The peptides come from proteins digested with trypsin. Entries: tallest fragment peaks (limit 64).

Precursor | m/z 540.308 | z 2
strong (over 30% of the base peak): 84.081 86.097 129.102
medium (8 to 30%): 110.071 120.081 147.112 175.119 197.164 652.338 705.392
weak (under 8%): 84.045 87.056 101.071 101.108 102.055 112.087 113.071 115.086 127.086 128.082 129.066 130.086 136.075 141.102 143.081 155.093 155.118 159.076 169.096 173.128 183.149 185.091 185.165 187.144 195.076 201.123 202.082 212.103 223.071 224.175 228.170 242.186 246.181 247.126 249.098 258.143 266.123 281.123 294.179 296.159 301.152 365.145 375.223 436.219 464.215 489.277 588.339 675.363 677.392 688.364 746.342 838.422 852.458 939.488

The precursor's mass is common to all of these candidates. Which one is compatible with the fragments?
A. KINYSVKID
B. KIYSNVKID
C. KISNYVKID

B (KIYSNVKID). The matched b and y ions number 5 for A, 7 for B and 5 for C.

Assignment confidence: 0.99
Ions assigned:
- 84.08: imm. K-NH3
- 86.10: imm. L/I
- 87.06: imm. N
- 101.11: a1
- 136.08: imm. Y
- 224.18: b2-H2O
- 242.19: b2
- 247.13: y2
- 301.15: int(SNV)
- 365.15: int(YSN)
- 375.22: y3
- 464.22: int(YSNV)
- 588.34: y5
- 675.36: y6
- 677.39: a6
- 688.36: b6-NH3
- 705.39: b6
- 838.42: y7